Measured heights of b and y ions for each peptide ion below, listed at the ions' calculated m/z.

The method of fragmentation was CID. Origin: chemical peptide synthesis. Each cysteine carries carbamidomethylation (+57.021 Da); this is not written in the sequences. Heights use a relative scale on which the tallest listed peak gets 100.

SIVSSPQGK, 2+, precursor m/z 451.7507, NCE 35
201.123 = 39 "b2+"
204.134 = 1 "y2+"
300.192 = 17 "b3+"
351.693 = 13 "y7++"
387.224 = 5 "b4+"
429.246 = 7 "y4+"
474.256 = 2 "b5+"
516.278 = 10 "y5+"
603.310 = 41 "y6+"
699.367 = 2 "b7+"
702.378 = 100 "y7+"

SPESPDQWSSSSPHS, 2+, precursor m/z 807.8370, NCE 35
243.109 = 3 "y2+"
314.135 = 12 "b3+"
340.162 = 10 "y3+"
401.167 = 21 "b4+"
427.194 = 7 "y4+"
437.688 = 3 "y8++"
498.219 = 3 "b5+"
514.226 = 12 "y5+"
559.231 = 3 "y10++"
601.258 = 26 "y6+"
607.757 = 31 "y11++"
613.246 = 13 "b6+"
651.273 = 22 "y12++"
688.290 = 55 "y7+"
715.795 = 8 "y13++"
741.305 = 60 "b7+"
755.316 = 45 "b14++"
764.321 = 38 "y14++"
874.369 = 38 "y8+"
927.384 = 20 "b8+"
1002.428 = 17 "y9+"
1014.416 = 12 "b9+"
1101.448 = 15 "b10+"
1117.454 = 9 "y10+"
1188.480 = 10 "b11+"
1214.507 = 100 "y11+"
1275.512 = 10 "b12+"
1301.539 = 46 "y12+"
1372.565 = 1 "b13+"
1430.582 = 8 "y13+"

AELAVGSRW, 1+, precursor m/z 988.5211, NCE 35
314.171 = 4 "b3+"
385.208 = 6 "b4+"
484.277 = 3 "b5+"
505.252 = 4 "y4+"
541.298 = 1 "b6+"
604.320 = 3 "y5+"
628.330 = 2 "b7+"
675.357 = 3 "y6+"
784.431 = 27 "b8+"
788.441 = 100 "y7+"

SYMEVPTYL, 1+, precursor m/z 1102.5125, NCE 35
493.266 = 100 "y4+"
511.186 = 2 "b4+"
592.334 = 9 "y5+"
610.254 = 12 "b5+"
707.307 = 1 "b6+"
721.377 = 4 "y6+"
808.355 = 7 "b7+"
852.417 = 3 "y7+"
971.418 = 88 "b8+"

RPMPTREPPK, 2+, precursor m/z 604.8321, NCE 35
244.166 = 22 "y2+"
254.161 = 6 "b2+"
341.218 = 100 "y3+"
412.735 = 11 "y7++"
434.727 = 67 "b7++"
470.261 = 17 "y4+"
478.255 = 22 "y8++"
482.254 = 6 "b4+"
526.781 = 56 "y9++"
531.779 = 78 "b9++"
583.302 = 28 "b5+"
727.410 = 6 "y6+"
739.403 = 83 "b6+"
824.462 = 28 "y7+"
868.446 = 11 "b7+"
1052.556 = 78 "y9+"
1062.551 = 6 "b9+"

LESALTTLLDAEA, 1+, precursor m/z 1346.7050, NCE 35
514.287 = 4 "b5+"
615.335 = 4 "b6+"
631.330 = 1 "y6+"
716.383 = 6 "b7+"
732.377 = 5 "y7+"
829.467 = 19 "b8+"
833.425 = 3 "y8+"
942.551 = 28 "b9+"
1017.546 = 1 "y10+"
1057.578 = 39 "b10+"
1104.578 = 3 "y11+"
1128.615 = 59 "b11+"
1257.657 = 100 "b12+"

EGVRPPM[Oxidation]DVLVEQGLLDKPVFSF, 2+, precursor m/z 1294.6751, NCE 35
442.241 = 17 "b4+"
596.308 = 56 "y5+"
724.403 = 100 "y6+"
762.380 = 11 "b14++"
839.430 = 22 "y7+"
875.464 = 6 "b16++"
898.409 = 94 "b8+"
952.514 = 22 "y8+"
997.477 = 28 "b9+"
1095.085 = 6 "b20++"
1110.561 = 28 "b10+"
1122.619 = 28 "y10+"
1152.109 = 11 "y20++"
1168.620 = 22 "b21++"
1201.643 = 11 "y21++"
1209.630 = 67 "b11+"
1212.136 = 22 "b22++"
1230.154 = 56 "y22++"
1250.678 = 22 "y11+"
1338.672 = 39 "b12+"
1379.721 = 28 "y12+"
1466.731 = 28 "b13+"
1478.789 = 17 "y13+"
1523.752 = 11 "b14+"
1591.873 = 11 "y14+"
1636.836 = 28 "b15+"
1690.941 = 100 "y15+"
1749.920 = 39 "b16+"
1864.947 = 78 "b17+"
1993.042 = 50 "b18+"

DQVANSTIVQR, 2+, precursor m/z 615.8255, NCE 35
175.119 = 4 "y1+"
244.093 = 69 "b2+"
303.178 = 27 "y2+"
308.692 = 4 "y5++"
343.161 = 51 "b3+"
352.208 = 2 "y6++"
402.246 = 100 "y3+"
414.198 = 33 "b4+"
494.283 = 27 "y9++"
515.330 = 27 "y4+"
528.241 = 18 "b5+"
558.312 = 9 "y10++"
703.410 = 40 "y6+"
716.321 = 7 "b7+"
817.453 = 73 "y7+"
829.405 = 29 "b8+"
888.490 = 98 "y8+"
928.473 = 18 "b9+"
987.558 = 67 "y9+"
1056.532 = 11 "b10+"

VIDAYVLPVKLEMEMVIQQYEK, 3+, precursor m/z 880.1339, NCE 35
276.155 = 5 "y2+"
328.187 = 2 "b3+"
399.224 = 1 "b4+"
439.219 = 15 "y3+"
519.768 = 4 "y8++"
562.287 = 9 "b5+"
567.277 = 30 "y4+"
584.289 = 4 "y9++"
606.374 = 2 "b11++"
649.810 = 1 "y10++"
661.356 = 13 "b6+"
670.895 = 6 "b12++"
695.336 = 51 "y5+"
714.331 = 5 "y11++"
736.415 = 6 "b13++"
770.873 = 4 "y12++"
774.440 = 20 "b7+"
800.936 = 49 "b14++"
808.420 = 73 "y6+"
834.920 = 9 "y13++"
866.457 = 51 "b15++"
871.492 = 49 "b8+"
884.455 = 1 "y14++"
907.488 = 39 "y7+"
915.991 = 100 "b16++"
932.981 = 24 "y15++"
970.561 = 5 "b9+"
972.533 = 56 "b17++"
989.523 = 22 "y16++"
1036.562 = 33 "b18++"
1038.529 = 26 "y8+"
1098.656 = 5 "b10+"
1100.591 = 52 "b19++"
1120.589 = 14 "y18++"
1156.107 = 5 "y19++"
1167.571 = 6 "y9+"
1182.123 = 49 "b20++"
1211.740 = 5 "b11+"
1213.621 = 18 "y20++"
1246.644 = 81 "b21++"
1270.163 = 2 "y21++"
1298.612 = 4 "y10+"
1340.782 = 6 "b12+"
1427.655 = 3 "y11+"
1471.823 = 3 "b13+"
1600.865 = 3 "b14+"
1731.906 = 3 "b15+"
1830.974 = 2 "b16+"
1944.058 = 2 "b17+"

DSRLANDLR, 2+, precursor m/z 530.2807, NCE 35
175.119 = 4 "y1+"
288.203 = 93 "y2+"
472.767 = 65 "y8++"
588.310 = 1 "y5+"
657.331 = 16 "b6+"
701.394 = 3 "y6+"
772.358 = 100 "b7+"
885.442 = 2 "b8+"

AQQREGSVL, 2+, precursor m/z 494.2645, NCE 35
200.103 = 9 "b2+"
231.170 = 10 "y2+"
318.202 = 2 "y3+"
328.162 = 5 "b3+"
335.667 = 3 "b6++"
375.224 = 4 "y4+"
379.183 = 6 "b7++"
394.717 = 1 "y7++"
428.717 = 100 "b8++"
458.746 = 3 "y8++"
484.263 = 8 "b4+"
504.266 = 2 "y5+"
613.305 = 6 "b5+"
660.367 = 11 "y6+"
670.327 = 6 "b6+"
757.359 = 23 "b7+"
788.426 = 36 "y7+"
856.427 = 15 "b8+"

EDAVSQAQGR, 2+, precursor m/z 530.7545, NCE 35
175.119 = 1 "y1+"
232.140 = 17 "y2+"
245.077 = 3 "b2+"
316.114 = 9 "b3+"
323.667 = 2 "y6++"
360.199 = 14 "y3+"
373.201 = 5 "y7++"
408.720 = 3 "y8++"
415.182 = 20 "b4+"
431.236 = 29 "y4+"
466.233 = 5 "y9++"
502.214 = 3 "b5+"
559.295 = 15 "y5+"
630.273 = 7 "b6+"
646.327 = 100 "y6+"
701.310 = 4 "b7+"
745.395 = 10 "y7+"
816.432 = 7 "y8+"
829.369 = 7 "b8+"
886.390 = 1 "b9+"

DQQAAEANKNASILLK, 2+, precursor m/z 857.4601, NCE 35
244.093 = 3 "b2+"
260.197 = 7 "y2+"
372.151 = 11 "b3+"
373.281 = 19 "y3+"
443.188 = 19 "b4+"
478.725 = 5 "b9++"
486.365 = 11 "y4+"
514.226 = 12 "b5+"
535.747 = 3 "b10++"
571.265 = 8 "b11++"
573.397 = 9 "y5+"
600.851 = 2 "y11++"
614.781 = 8 "b12++"
636.370 = 8 "y12++"
643.268 = 15 "b6+"
644.434 = 14 "y6+"
671.323 = 16 "b13++"
714.305 = 9 "b7+"
727.865 = 17 "b14++"
735.917 = 25 "y14++"
758.477 = 28 "y7+"
784.407 = 6 "b15++"
799.947 = 100 "y15++"
828.348 = 11 "b8+"
886.572 = 16 "y8+"
956.443 = 2 "b9+"
1000.615 = 33 "y9+"
1070.486 = 8 "b10+"
1071.652 = 73 "y10+"
1141.523 = 10 "b11+"
1200.695 = 52 "y11+"
1228.555 = 9 "b12+"
1271.732 = 46 "y12+"
1341.639 = 19 "b13+"
1342.769 = 29 "y13+"
1454.723 = 19 "b14+"
1470.828 = 4 "y14+"
1567.807 = 16 "b15+"